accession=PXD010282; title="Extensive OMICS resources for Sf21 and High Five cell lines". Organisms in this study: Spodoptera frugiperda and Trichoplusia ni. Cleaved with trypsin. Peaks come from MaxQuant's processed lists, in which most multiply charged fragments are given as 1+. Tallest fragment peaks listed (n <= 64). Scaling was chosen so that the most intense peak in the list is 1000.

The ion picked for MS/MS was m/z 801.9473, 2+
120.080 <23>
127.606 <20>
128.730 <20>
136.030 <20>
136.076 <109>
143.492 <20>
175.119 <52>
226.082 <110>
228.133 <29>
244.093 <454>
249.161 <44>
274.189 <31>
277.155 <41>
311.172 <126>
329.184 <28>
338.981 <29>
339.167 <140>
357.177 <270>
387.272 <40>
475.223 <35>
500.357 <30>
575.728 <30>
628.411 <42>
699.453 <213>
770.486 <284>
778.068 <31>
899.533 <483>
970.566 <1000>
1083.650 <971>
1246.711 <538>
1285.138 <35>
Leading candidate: ENLYLAEAAQILVR
Estimated confidence: firm, 99%
Monoisotopic mass: 1601.8777 Da | Mass error: +1.5 ppm | Share of listed intensity explained: 93% | Bonds covered: 12 of 13 | Source protein: CDK5RAP3-like protein (LOC113493437, A0A7E5VG05) | Residues: 106-119 | Residues whose order the peaks leave open: E1-N2
Matched peaks:
m/z 136.076: Imm-Y
m/z 175.119: y1
m/z 226.082: b2-H2O
m/z 228.133: internal-NL
m/z 244.093: b2
m/z 249.161: internal-LY-CO
m/z 274.189: y2
m/z 277.155: internal-LY
m/z 329.184: a3
m/z 339.167: b3-H2O
m/z 357.177: b3
m/z 387.272: y3
m/z 500.357: y4
m/z 628.411: y5
m/z 699.453: y6
m/z 770.486: y7
m/z 899.533: y8
m/z 970.566: y9
m/z 1083.650: y10
m/z 1246.711: y11